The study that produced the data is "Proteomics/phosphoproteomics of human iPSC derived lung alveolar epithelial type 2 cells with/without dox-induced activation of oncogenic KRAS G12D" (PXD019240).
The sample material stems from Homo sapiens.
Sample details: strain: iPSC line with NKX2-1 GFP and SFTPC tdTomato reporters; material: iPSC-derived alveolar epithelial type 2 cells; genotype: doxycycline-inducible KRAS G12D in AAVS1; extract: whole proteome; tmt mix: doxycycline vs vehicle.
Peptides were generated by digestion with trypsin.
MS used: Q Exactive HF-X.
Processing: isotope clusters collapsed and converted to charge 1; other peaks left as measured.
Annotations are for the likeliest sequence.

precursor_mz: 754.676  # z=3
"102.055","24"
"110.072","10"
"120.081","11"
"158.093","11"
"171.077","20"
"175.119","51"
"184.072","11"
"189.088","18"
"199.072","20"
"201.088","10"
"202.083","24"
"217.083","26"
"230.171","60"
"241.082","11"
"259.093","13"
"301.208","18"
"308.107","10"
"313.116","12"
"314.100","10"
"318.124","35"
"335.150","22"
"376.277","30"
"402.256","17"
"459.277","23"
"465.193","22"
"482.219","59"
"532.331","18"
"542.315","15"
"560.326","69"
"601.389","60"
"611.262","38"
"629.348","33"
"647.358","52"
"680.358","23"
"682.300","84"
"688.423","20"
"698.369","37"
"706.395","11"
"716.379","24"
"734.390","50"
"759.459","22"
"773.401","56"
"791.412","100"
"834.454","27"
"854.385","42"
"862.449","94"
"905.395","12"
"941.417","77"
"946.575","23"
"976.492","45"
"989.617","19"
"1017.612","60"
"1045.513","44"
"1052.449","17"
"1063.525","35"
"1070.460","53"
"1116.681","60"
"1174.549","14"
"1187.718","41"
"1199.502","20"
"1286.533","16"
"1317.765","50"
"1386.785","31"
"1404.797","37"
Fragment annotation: 175.12 is y1, 335.15 is y2, 482.22 is y3, 611.26 is y4, 682.30 is y5, 854.39 is y7, 941.42 is y8, 1070.46 is y9, 1199.50 is y10, 1286.53 is y11, 301.21 is b1, 402.26 is b2, 459.28 is b3, 560.33 is b4, 647.36 is b5, 734.39 is b6, 791.41 is b7, 862.45 is b8, 976.49 is b9, 1063.53 is b10, 158.09 is y1-NH3, 318.12 is y2-NH3, 465.19 is y3-NH3, 1052.45 is y9-H2O, 542.32 is b4-H2O, 629.35 is b5-H2O, 716.38 is b6-H2O, 773.40 is b7-H2O, 1045.51 is b10-H2O, 1174.55 is b11-H2O, 532.33 is a4, 706.40 is a6, 834.45 is a8, 171.08 is int TS-H2O, 184.07 is int NS-H2O, 189.09 is int TS, 199.07 is int SE-H2O, 201.09 is int AE, 202.08 is int NS, 217.08 is int SE, 241.08 is int EE-H2O, 259.09 is int EE, 308.11 is int FC[Carbamidomethyl], 102.06 is imm(E), 120.08 is imm(F), 230.17 is tag ion
Potential peptides:
1. [TMT6plex]-ATGTSSGANSEESTAAEFC[Carbamidomethyl]R, probability 99%
PTMs: a TMT 6/10/11-plex tag on the N-terminus and carbamidomethylation on C19; Calculated monoisotopic mass: 2261.0069 Da; Share of listed intensity explained: 74%; Bonds covered: 18 of 19; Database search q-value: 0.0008; From protein: Stromal interaction molecule 1 (STIM1, Q13586); Observed mass: 2261.006 Da; Residues the ladder does not order: T14-A15